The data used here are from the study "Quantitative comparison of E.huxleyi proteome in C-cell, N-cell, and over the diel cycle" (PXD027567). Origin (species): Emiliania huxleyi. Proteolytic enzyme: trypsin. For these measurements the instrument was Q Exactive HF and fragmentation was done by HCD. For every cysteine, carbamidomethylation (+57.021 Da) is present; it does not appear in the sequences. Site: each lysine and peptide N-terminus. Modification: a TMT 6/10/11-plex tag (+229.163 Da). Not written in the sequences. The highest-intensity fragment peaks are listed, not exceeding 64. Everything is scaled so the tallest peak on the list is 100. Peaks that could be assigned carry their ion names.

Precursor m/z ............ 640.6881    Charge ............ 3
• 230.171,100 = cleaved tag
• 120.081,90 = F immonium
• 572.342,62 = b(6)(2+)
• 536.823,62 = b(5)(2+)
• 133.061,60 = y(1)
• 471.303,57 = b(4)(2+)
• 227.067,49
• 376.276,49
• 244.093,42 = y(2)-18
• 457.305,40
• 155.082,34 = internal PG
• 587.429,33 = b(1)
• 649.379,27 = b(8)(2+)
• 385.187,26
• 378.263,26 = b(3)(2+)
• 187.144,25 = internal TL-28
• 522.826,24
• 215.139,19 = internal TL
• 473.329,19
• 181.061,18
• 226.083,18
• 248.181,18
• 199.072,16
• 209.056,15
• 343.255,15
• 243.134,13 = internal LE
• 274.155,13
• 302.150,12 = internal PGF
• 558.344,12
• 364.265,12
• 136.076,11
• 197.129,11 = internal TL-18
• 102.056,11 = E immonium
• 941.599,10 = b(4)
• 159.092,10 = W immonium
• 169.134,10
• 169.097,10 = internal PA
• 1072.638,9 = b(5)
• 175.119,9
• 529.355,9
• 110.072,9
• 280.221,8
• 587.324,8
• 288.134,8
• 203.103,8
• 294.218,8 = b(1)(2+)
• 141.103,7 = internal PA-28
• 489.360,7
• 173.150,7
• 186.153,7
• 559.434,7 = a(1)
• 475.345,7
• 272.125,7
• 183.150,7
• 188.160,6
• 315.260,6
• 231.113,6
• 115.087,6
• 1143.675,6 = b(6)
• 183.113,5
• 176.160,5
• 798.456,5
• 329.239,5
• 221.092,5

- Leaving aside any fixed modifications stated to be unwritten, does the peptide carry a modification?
  No.

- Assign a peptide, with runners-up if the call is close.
  KPAWMAPGFTLEN
Probability: 0.99

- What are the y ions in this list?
  y1.

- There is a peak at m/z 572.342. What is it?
  m/z: 572.342 | Ion: b(6)(2+) | Description: the first 6 residues (KPAWMA), charge 2+

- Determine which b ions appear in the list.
  b1, b3, b4, b5, b6 and b8.

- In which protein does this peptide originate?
  phosphopyruvate hydratase (ENO1, R1ELY8), residues 466 to 478.